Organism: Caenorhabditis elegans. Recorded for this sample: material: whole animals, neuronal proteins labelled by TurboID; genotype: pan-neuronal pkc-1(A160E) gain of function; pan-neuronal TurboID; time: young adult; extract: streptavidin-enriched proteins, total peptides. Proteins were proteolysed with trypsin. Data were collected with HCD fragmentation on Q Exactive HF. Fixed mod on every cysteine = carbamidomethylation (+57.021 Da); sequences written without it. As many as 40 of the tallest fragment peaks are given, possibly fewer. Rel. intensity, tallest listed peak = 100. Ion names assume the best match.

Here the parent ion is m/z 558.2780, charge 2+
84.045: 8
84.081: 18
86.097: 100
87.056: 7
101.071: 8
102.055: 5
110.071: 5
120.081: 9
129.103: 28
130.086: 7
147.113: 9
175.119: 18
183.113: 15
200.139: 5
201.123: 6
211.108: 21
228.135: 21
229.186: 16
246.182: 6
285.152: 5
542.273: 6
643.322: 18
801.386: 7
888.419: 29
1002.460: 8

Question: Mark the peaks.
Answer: 175.119 y1+ +R | 542.273 y4+ +GFY | 643.322 y5+ +T | 801.386 y7+ +GT | 888.419 y8+ +S | 1002.460 y9+ +N | 228.135 b2+ +LN | 211.108 b2-NH3+ | 200.139 a2+ | 86.097 imm(L/I) | 87.056 imm(N) | 120.081 imm(F)

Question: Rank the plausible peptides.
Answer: LNSGTTGFYR (prob. 99%)